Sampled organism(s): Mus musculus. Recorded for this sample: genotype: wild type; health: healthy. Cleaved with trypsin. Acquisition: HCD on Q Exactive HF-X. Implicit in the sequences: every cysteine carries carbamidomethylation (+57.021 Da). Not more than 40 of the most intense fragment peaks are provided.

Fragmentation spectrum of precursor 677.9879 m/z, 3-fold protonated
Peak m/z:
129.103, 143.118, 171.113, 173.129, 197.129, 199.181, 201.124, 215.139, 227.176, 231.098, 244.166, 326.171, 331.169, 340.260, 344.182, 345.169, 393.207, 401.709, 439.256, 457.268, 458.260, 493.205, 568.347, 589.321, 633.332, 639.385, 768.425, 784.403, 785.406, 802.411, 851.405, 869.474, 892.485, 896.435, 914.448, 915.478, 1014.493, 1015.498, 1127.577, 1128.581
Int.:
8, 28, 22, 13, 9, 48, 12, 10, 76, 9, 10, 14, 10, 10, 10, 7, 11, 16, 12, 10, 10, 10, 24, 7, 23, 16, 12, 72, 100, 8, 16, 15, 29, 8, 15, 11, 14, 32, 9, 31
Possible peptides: {"DAPAFHNLDTVSMGSVSQR": "60%"}
Measured neutral mass: 2030.942 Da
Annotation:
633.33: y6
851.41: y8
914.45: y17-H2O++